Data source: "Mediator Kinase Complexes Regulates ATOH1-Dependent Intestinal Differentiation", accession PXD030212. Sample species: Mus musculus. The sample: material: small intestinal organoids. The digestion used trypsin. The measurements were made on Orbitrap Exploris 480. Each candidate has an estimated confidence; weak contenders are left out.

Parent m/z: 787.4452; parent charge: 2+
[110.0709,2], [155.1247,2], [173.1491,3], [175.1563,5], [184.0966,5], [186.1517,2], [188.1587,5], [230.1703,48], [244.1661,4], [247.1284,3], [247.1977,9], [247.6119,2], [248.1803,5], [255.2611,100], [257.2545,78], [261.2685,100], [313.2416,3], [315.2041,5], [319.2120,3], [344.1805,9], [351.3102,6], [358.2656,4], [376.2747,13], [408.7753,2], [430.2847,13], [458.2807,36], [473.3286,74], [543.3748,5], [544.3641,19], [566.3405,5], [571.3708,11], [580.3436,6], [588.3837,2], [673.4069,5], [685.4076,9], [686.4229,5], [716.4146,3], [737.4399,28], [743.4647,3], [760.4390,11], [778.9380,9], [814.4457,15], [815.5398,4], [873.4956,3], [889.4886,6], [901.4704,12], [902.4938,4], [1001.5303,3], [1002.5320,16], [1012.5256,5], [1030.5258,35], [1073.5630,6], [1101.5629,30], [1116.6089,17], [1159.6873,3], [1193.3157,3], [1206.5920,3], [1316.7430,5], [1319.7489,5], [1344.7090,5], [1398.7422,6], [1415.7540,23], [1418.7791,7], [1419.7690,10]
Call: [TMT6plex]-N[Deamidated]LDEQLSAPK[TMT6plex] (less likely, 30%)
Assigned peaks: 376.27 [y1] | 473.33 [y2] | 544.36 [y3] | 1116.61 [y8] | 458.28 [b2] | 1030.53 [b7] | 1101.56 [b8] | 358.27 [y1-H2O] | 430.28 [a2] | 1002.53 [a7] | 1073.56 [a8] | 778.94 [prec-NH3 2+] | 230.17 [tag ion]